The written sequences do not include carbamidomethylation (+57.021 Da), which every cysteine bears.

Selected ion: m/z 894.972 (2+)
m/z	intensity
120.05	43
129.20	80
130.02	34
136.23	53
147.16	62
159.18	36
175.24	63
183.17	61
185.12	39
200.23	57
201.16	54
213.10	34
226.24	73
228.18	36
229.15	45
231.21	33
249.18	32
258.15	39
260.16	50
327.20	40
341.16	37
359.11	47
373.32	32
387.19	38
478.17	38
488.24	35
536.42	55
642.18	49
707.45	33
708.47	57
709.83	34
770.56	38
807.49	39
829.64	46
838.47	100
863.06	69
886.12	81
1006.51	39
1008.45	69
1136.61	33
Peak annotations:
147.16 → y1
260.16 → y2
373.32 → y3
536.42 → y4
708.47 → y6
807.49 → y7
838.47 → y15++
183.17 → a2
886.12 → parent-H2O++
136.23 → imm(Y)
Putative peptide: IPQTGEEVQVGDYLLK
Assignment confidence: 0.90
Could also be: none in contention
Modified residues: none | Elemental formula: C80H129N19O27 | Theoretical neutral mass: 1787.9305 Da | Intensity explained: 31%

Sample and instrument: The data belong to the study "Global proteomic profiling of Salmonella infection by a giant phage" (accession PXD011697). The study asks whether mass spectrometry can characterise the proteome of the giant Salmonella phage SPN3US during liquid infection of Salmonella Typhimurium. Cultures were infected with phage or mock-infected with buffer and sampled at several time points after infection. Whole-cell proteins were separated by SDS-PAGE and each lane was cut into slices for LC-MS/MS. Experimental condition: organism: Salmonella enterica serovar Typhimurium; material: cells; medium: M9CA medium with glucose. Digested with trypsin. Instrument of acquisition: Orbitrap Fusion Lumos. Low-resolution MS/MS; allow 0.5 m/z on fragment masses.